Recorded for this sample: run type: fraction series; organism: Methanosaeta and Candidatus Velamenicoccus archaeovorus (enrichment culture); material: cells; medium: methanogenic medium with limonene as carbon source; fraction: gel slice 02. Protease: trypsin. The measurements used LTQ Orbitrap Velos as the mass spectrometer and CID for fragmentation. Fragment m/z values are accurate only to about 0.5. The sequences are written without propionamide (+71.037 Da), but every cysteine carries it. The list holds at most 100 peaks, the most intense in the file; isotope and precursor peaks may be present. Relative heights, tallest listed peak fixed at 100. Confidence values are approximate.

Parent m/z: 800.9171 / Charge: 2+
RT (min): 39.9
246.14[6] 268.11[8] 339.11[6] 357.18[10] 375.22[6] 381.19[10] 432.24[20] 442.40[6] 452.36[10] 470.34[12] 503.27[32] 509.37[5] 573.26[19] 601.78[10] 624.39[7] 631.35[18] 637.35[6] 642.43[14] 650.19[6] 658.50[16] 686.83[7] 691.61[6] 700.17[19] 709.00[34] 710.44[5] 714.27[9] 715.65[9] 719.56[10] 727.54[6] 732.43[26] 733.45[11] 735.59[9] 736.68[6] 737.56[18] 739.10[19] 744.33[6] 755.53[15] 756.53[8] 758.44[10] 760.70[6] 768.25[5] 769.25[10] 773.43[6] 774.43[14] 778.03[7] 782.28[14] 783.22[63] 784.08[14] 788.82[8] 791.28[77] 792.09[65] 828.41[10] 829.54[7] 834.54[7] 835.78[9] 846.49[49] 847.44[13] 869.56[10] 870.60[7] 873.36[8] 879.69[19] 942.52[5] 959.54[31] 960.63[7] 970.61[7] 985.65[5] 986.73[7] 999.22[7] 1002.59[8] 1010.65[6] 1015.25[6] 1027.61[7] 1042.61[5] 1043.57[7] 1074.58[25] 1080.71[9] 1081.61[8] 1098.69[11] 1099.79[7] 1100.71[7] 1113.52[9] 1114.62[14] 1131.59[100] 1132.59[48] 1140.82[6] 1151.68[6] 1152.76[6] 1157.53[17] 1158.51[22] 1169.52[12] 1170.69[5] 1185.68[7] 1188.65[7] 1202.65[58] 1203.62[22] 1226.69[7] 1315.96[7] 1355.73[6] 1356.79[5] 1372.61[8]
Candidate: IATIAGDLNTQAGEAR
Probability correct: 0.99
Other candidates: nothing close
Modified residues: none; Calculated mass: 1599.8216 Da; Backbone bonds with an ion: 13 of 15; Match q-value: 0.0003; Order not shown by the fragments: I1-A2, A15-R16
Fragment ions: 246.14 y2 | 375.22 y3 | 432.24 y4 | 442.40 a5 | 452.36 b5-H2O | 470.34 b5 | 503.27 y5 | 509.37 b6-H2O | 601.78 y12++ | 624.39 b7-H2O | 631.35 y6 | 642.43 b7 | 658.50 y13++ | 709.00 y14++ | 727.54 a8 | 732.43 y7 | 733.45 y7 13C | 737.56 b8-H2O | 755.53 b8 | 756.53 b8 13C | 828.41 y8-H2O | 829.54 y8-H2O 13C | 846.49 y8 | 847.44 y8 13C | 869.56 b9 | 870.60 b9 13C | 959.54 y9 | 960.63 y9 13C | 970.61 b10 | 1074.58 y10 | 1080.71 b11-H2O | 1098.69 b11 | 1099.79 b11 13C | 1131.59 y11 | 1132.59 y11 13C | 1151.68 b12-H2O | 1169.52 b12 | 1170.69 b12 13C | 1185.68 y12-NH3 | 1202.65 y12 | 1203.62 y12 13C | 1226.69 b13 | 1355.73 b14 | 1356.79 b14 13C